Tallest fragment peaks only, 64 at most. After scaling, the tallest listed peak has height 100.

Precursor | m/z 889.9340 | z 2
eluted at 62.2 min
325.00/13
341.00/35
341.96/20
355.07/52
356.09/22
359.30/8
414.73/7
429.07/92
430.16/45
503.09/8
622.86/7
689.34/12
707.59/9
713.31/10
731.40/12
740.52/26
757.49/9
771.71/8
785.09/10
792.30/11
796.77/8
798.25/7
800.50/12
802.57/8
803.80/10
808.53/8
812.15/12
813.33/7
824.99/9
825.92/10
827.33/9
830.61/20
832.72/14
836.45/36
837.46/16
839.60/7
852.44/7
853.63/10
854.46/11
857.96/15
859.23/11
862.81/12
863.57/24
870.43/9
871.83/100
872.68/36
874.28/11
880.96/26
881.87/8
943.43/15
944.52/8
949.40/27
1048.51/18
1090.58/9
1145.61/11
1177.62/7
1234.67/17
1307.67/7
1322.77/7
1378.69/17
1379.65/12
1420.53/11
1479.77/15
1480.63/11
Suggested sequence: WLTGSGEVIFSNEPDK - 0.99
Mods: none; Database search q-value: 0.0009; Neutral mass: 1777.853 Da; Order taken from the database: W1-L2, G4-S5, G6-E7, S11-E13, P14-K16
Annotated peaks:
359.30 → y3+
689.34 → y6+
713.31 → b7-H2O+
731.40 → b7+
740.52 → y14++
802.57 → a8+
836.45 → y7+
837.46 → y7+ iso1
880.96 → p-H2O++
943.43 → b9+
944.52 → b9+ iso1
949.40 → y8+
1048.51 → y9+
1090.58 → b10+
1234.67 → y11+
1378.69 → y13+
1379.65 → y13+ iso1
1479.77 → y14+
1480.63 → y14+ iso1

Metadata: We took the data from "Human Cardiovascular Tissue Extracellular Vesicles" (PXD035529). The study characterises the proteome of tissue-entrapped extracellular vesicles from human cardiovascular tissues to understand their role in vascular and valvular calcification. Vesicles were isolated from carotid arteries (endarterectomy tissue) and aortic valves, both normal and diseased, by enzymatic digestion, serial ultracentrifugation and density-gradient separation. Recorded for this sample: organism: Homo sapiens; material: carotid artery tissue extracellular vesicles. Cleavage enzyme: trypsin. Fragmentation was carried out by CID, with Orbitrap Fusion Lumos as the instrument. Fragment tolerance: 0.5 m/z.